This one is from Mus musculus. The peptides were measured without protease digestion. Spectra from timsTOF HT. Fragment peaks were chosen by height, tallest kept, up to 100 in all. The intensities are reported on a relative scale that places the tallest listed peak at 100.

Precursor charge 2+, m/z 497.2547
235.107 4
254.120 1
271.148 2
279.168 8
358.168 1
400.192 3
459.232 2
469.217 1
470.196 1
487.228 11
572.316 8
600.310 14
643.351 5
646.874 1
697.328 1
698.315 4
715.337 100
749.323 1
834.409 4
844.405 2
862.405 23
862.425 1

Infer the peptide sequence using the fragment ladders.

Precursor m/z 497.2547, charge 2+, neutral mass 992.495 Da.

Start at 1.007 (a proton) and follow the b series from the N-terminus:
b2 271.148: +270.141 = a mass that would fit N + R
b3 400.192: +129.044 = E
b4 487.228: +87.036 = S
b5 600.310: +113.082 = L/I
b6 715.337: +115.027 = D
b7 862.405: +147.068 = F
Gap between the last b ion and the whole peptide (MH+, less water): 113.09 = L/I

The steps fix [270.141 Da]ESLDFL, where a mass stands for residues that they leave open. Each L may be isoleucine.

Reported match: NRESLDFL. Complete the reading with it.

The gap of 270.141 is NR, calculated 270.144.
Its calculated mass is 992.493 Da, and the precursor gives 992.495.

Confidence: very high, 99%
Ion assignments: b2-NH3+ at 254.120; b2+ at 271.148; y2+ at 279.168; b6++ at 358.168; b3+ at 400.192; a4+ at 459.232; b4-H2O+ at 469.217; b4-NH3+ at 470.196; b4+ at 487.228; a5+ at 572.316; b5+ at 600.310; b6-H2O+ at 697.328; b6-NH3+ at 698.315; b6+ at 715.337; a7+ at 834.409; b7-H2O+ at 844.405; b7+ at 862.405; y7-NH3+ at 862.425